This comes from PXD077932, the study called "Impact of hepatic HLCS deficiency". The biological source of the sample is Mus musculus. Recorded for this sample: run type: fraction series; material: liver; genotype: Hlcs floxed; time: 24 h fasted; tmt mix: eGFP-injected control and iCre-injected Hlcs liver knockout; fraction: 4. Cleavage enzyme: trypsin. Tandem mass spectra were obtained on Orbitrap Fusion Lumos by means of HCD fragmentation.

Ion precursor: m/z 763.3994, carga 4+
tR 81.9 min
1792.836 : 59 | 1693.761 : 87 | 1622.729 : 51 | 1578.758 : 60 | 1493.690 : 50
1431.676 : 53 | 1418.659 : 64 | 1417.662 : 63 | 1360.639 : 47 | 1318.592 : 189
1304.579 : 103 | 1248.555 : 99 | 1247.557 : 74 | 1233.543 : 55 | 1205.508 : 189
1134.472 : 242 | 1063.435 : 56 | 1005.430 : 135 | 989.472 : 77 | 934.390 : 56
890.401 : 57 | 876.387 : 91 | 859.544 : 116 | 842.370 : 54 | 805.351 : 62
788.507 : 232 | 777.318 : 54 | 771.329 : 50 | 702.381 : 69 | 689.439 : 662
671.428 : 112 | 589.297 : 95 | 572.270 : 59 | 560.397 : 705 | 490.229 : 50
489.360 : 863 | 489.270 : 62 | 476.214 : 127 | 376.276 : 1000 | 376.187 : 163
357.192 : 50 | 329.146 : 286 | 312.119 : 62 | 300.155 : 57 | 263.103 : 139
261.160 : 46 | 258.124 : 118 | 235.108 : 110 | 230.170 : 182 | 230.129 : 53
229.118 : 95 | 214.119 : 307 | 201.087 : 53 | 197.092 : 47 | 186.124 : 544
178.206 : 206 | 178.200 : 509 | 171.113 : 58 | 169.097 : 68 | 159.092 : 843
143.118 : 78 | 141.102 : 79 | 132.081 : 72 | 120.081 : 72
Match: NVDFLIAEYFEHVEEAVWAVEALK[+229.1629] - 90%
Mods: a TMT 6/10/11-plex tag on K24 | Explained intensity: 70% | Backbone bonds with an ion: 11 of 23 | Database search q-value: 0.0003 | Organism: Mus musculus | Neutral mass: 3049.568 Da | Stretches of unproven order: N1-V2, A7-W18
Assigned peaks: 120.08 is immonium F | 143.12 is int(AV-28) | 159.09 is immonium W | 171.11 is int(AV) | 186.12 is a2 | 197.09 is b2-17 | 201.09 is int(AE) | 214.12 is b2 | 229.12 is int(VE) | 230.13 is int(WA-28) | 230.17 is cleaved tag | 235.11 is int(DF-28) | 258.12 is int(WA) | 261.16 is int(FL) | 263.10 is int(DF) | 300.16 is int(EAV) | 312.12 is b3-17 | 329.15 is b3 | 357.19 is int(AVW) | 376.19 is int(DFL) | 376.28 is y1 | 476.21 is b4 | 489.27 is int(DFLI) | 489.36 is y2 | 560.40 is y3 | 572.27 is b5-17 | 589.30 is b5 | 671.43 is y4-18 | 689.44 is y4 | 702.38 is b6 | 788.51 is y5 | 859.54 is y6